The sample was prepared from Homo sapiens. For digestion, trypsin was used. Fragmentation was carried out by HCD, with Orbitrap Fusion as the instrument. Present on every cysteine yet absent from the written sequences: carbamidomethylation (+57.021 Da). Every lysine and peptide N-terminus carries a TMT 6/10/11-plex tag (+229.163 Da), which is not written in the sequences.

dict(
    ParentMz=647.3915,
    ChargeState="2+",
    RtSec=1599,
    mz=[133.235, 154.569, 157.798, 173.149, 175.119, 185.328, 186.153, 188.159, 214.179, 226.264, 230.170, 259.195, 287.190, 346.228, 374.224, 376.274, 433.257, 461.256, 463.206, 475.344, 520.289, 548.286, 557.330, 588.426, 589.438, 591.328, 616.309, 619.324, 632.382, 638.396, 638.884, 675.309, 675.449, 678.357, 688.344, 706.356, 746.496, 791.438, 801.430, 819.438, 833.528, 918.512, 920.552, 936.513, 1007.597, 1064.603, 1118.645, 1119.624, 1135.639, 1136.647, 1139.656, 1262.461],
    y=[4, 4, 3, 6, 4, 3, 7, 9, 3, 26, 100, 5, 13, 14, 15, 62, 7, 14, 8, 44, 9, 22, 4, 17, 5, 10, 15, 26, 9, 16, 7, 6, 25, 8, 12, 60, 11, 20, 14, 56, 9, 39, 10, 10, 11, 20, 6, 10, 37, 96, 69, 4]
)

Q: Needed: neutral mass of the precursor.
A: Computed: 1292.768 Da. Method: (m/z − 1.00728) × 2.

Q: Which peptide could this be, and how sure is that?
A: GSSSASIVK - near certain, 99%

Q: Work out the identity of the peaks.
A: y1 +K = 376.274; y2 +V = 475.344; y3 +I = 588.426; y5 +AS = 746.496; y6 +S = 833.528; y7 +S = 920.552; y8 +S = 1007.597; b1 +G = 287.190; b2 +S = 374.224; b3 +S = 461.256; b4 +S = 548.286; b5 +A = 619.324; b6 +S = 706.356; b7 +I = 819.438; b8 +V = 918.512; b6-H2O = 688.344; b7-H2O = 801.430; a1 = 259.195; a2 = 346.228; a3 = 433.257; a4 = 520.289; a5 = 591.328; a6 = 678.357; p-NH3²⁺ = 638.884; tag ion = 230.170

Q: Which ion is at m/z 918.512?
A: Ion b8 is the peak at m/z 918.512: the first 8 residues (GSSSASIV), charge 1+.

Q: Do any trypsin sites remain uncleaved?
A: None were missed.

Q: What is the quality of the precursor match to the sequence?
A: The error is -1.6 ppm, given a calculated m/z of 647.3926.

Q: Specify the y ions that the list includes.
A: y1, y2, y3, y5, y6, y7 and y8.